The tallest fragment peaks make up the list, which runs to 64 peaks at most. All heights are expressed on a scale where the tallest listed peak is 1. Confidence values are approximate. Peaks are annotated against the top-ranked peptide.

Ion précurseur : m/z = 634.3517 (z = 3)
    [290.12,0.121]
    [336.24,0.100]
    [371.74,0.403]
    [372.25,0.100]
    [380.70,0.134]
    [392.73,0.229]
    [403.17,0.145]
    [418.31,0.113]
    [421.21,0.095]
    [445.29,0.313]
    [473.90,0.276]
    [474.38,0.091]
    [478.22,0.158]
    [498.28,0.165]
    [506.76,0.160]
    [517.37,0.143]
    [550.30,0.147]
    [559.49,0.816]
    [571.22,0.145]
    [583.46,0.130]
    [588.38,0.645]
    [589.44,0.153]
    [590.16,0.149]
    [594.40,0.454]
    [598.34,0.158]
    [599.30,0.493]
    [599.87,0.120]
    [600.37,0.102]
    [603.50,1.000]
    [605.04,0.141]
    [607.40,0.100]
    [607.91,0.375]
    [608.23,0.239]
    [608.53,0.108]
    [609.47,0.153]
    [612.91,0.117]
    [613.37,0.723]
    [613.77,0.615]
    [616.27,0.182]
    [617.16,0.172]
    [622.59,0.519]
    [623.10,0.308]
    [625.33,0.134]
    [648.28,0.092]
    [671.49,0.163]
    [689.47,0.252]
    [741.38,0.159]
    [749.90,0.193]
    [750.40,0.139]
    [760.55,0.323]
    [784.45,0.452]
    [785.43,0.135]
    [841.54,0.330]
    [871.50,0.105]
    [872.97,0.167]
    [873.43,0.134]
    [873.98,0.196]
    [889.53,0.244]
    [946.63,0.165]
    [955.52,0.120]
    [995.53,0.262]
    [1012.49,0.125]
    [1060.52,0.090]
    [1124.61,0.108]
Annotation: 290.12 y(2), 403.17 y(3), 474.38 y(4), 784.45 y(7), 392.73 y(7) 2+, 841.54 y(8), 421.21 y(8) 2+, 955.52 y(9), 478.22 y(9) 2+, 1012.49 y(10), 506.76 y(10) 2+, 418.31 b(1), 517.37 b(2), 689.47 b(4), 760.55 b(5), 889.53 b(6), 445.29 b(6) 2+, 946.63 b(7), 1060.52 b(8), 559.49 b(9) 2+, 607.91 b(10) 2+, 749.90 b(13) 2+, 995.53 y(10)-NH3, 671.49 b(4)-H2O, 871.50 b(6)-H2O, 550.30 b(9)-H2O 2+, 571.22 y(11) 2+ or y(5)-NH3, 588.38 y(5) or b(3), 785.43 y(7) iso1
Match: [TMTpro]-IVATAEGNGPVNALDR
Confidence: 0.99
Elemental formula: C75[13C]7H138N22[15N]2O27
Monoisotopic mass: 1900.0339 Da
Mass error: -0.3 ppm
Matched intensity: 44%
Bonds covered: 12 of 15
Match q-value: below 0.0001
Neutral mass: 1900.033 Da
Order not shown by the fragments: A3-T4, V11-N12, D15-R16

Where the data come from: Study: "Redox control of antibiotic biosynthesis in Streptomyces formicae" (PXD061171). This sample is of Streptomyces formicae origin. Sample details: material: whole-cell biomass; medium: SFM agar; time: 5 days growth. The peptides come from proteins digested with trypsin. Setup: Orbitrap Eclipse, CID. Fragment masses are of low resolution, good to about 0.5 m/z.